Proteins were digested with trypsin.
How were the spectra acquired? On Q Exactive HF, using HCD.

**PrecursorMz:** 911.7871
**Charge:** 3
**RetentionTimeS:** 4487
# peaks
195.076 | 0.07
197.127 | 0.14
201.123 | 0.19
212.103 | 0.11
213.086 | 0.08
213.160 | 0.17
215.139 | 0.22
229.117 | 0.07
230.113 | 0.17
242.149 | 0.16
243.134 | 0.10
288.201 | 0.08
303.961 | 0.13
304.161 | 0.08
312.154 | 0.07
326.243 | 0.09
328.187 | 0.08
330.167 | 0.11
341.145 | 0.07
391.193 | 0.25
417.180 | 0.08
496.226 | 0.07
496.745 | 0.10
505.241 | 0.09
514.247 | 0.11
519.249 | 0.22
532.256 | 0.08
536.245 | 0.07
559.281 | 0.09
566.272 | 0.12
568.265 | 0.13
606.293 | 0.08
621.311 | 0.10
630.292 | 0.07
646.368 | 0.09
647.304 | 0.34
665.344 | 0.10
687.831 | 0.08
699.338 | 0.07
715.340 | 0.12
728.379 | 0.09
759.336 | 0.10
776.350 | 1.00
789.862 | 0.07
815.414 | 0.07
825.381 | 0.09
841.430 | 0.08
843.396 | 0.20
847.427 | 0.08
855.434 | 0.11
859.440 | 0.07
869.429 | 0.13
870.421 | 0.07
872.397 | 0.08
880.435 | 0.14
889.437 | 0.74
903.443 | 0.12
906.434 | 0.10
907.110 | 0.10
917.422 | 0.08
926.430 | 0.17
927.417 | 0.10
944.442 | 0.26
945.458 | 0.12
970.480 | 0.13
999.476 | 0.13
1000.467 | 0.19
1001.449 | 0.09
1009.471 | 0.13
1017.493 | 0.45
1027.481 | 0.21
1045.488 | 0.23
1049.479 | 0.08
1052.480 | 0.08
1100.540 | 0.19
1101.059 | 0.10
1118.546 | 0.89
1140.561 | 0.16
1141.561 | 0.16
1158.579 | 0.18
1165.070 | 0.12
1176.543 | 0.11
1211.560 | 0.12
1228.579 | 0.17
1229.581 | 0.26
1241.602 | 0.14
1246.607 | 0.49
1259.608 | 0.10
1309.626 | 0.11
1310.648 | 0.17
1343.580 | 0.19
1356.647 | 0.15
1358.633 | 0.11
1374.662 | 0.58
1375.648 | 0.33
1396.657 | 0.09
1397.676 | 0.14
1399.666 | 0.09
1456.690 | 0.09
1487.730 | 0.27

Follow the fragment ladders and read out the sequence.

Converting the precursor at m/z 911.7871 (3+) to neutral mass gives 2732.339 Da.

Beginning at water plus a proton (19.018), read the y ions from the C-terminus:
y2 304.161: +285.143 = a gap (could be E + R, or V + W, in either order)
y3 391.193: +87.032 = S
y4 519.249: +128.056 = Q
y5 647.304: +128.055 = Q
y6 776.350: +129.046 = E
y7 889.437: +113.087 = L/I
y8 1017.493: +128.056 = Q
y9 1118.546: +101.053 = T
y10 1246.607: +128.061 = Q
The last y ion falls 1486.74 short of MH+, which corresponds to a stretch that the mass alone does not identify

Beginning at a proton (1.007), read the b ions from the N-terminus:
b2 243.134: +242.127 = a gap (could be E + L/I, or K + N, in either order)
b 568.265: +325.131 = a stretch that the mass alone does not identify
b 715.340: +147.075 = F
b 843.396: +128.056 = Q
b 944.442: +101.046 = T
b 1045.488: +101.046 = T
b 1158.579: +113.091 = L/I
b 1259.608: +101.029 = T
b 1487.730: +228.122 = a gap (could be D + L/I, or E + V, in either order)

These singly charged ions give only part of the sequence: (242.127 Da)(325.131 Da)FQTTLT(228.122 Da)QTQLEQQS(285.143 Da). Read L as L or I.

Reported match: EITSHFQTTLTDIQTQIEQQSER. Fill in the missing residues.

The gap of 242.127 is EI, calculated 242.127.
The gap of 325.131 is TSH, calculated 325.139.
The gap of 228.122 is DI, calculated 228.111.
The gap of 285.143 is ER, calculated 285.144.
Whole peptide: calculated 2732.325 Da, measured 2732.339.

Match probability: 99%
Fragment ions: 201.123 DI-CO internal, 212.103 QT-H2O internal, 215.139 a2, 229.117 DI internal, 230.113 QT internal, 242.149 IQ internal, 243.134 b2, 304.161 y2, 312.154 LTD-H2O internal, 330.167 LTD internal, 391.193 y3, 514.247 b9-H2O++, 519.249 y4, 568.265 b5, 621.311 b11-H2O++, 630.292 y5-NH3, 647.304 y5, 687.831 b12++, 715.340 b6, 759.336 y6-NH3, 776.350 y6, 825.381 b7-H2O, 843.396 b7, 872.397 y7-NH3, 889.437 y7, 926.430 b8-H2O, 927.417 b8-NH3, 944.442 b8, 970.480 b17-H2O++, 999.476 y8-H2O, 1000.467 y8-NH3, 1017.493 y8, 1027.481 b9-H2O, 1045.488 b9, 1100.540 y9-H2O, 1118.546 y9, 1140.561 b10-H2O, 1141.561 b10-NH3, 1158.579 b10, 1228.579 y10-H2O, 1229.581 y10-NH3, 1241.602 b11-H2O, 1246.607 y10, 1259.608 b11, 1356.647 b12-H2O, 1374.662 b12, 1456.690 y12-H2O, 1487.730 b13